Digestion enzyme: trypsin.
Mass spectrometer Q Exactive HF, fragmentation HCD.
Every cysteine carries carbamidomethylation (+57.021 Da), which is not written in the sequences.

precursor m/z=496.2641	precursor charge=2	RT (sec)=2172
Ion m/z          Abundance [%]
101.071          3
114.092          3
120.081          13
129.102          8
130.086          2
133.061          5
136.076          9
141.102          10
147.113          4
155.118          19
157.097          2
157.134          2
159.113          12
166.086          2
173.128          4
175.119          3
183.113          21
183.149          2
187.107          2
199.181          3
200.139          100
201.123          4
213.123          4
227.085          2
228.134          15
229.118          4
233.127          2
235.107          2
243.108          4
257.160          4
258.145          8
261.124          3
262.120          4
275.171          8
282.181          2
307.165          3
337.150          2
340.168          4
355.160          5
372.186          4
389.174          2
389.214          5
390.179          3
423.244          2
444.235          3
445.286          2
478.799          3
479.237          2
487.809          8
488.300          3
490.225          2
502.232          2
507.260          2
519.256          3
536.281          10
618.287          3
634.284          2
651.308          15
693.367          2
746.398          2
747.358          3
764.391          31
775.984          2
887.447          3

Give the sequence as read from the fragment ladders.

The neutral mass of the precursor (m/z 496.2641, 2+) is 990.514 Da.

y series from the C-terminal end, starting value H2O + H+ (19.018):
y1 147.113: +128.095 = K
y2 275.171: +128.058 = Q
y3 389.214: +114.043 = N
y4 536.281: +147.067 = F
y5 651.308: +115.027 = D
y6 764.391: +113.083 = L/I
Subtracting the last y ion from MH+: 227.13 = maybe A + R, or L/I + N, or Q + V; order not shown

Putting the steps together: <gap 227.13>LDFNQK. This is not a full sequence. Each L may be isoleucine.

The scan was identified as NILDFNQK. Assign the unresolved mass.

Gap 227.13 -> NI (227.127)
Total: 990.513 Da calculated, 990.514 Da from the precursor.

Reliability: 99%
Peak labels: immonium Q = 101.071; immonium F = 120.081; y1-H2O = 129.102; y1-NH3 = 130.086; y1 = 147.113; a2 = 200.139; int LD-CO = 201.123; b2 = 228.134; int LD = 229.118; int NQ = 243.108; y2-H2O = 257.160; y2-NH3 = 258.145; int FN = 262.120; y2 = 275.171; y3-NH3 = 372.186; y3 = 389.214; int FNQ = 390.179; y4-NH3 = 519.256; y4 = 536.281; y5-NH3 = 634.284; y5 = 651.308; y6 = 764.391